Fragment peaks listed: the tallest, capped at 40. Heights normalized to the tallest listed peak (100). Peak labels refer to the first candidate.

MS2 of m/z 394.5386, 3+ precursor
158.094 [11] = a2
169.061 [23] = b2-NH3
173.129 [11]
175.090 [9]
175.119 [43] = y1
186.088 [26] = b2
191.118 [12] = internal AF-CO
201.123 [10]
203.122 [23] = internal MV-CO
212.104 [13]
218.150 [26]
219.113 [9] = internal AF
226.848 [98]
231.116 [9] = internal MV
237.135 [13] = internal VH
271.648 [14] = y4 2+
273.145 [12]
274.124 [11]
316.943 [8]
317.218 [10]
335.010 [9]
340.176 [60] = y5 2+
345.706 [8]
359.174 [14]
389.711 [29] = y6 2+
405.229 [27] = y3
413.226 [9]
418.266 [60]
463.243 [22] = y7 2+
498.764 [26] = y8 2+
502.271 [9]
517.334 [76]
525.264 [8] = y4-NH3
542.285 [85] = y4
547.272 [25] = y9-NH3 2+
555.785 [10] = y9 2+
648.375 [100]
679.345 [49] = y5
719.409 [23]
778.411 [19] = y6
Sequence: ANAFVHHMVR, 99%
Mods: none; Calculated mass: 1180.5924 Da; Mass error: +1.3 ppm; Explained intensity: 51%; Bond coverage: 8 of 9; Protein: tRNA pseudouridine synthase A (truA, P65845); Location: 196-205; Organism: Escherichia coli; Observed mass: 1180.594 Da; Residues whose order the peaks leave open: M8-V9

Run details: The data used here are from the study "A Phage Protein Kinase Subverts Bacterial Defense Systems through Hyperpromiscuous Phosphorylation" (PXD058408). This sample is of Escherichia coli origin. The study asks how the T7 phage kinase (T7K, gene 0.7) counteracts bacterial defences, using phosphoproteomics of E. coli infected with wild-type T7 and kinase mutants, other phages, or carrying defence systems. The design includes uninfected controls, kinase knockout and catalytic-dead T7 mutants, time courses, and three biological replicates per infection state. Recorded for this sample: material: cells. Digestion was done with trypsin. Dissociation method: HCD.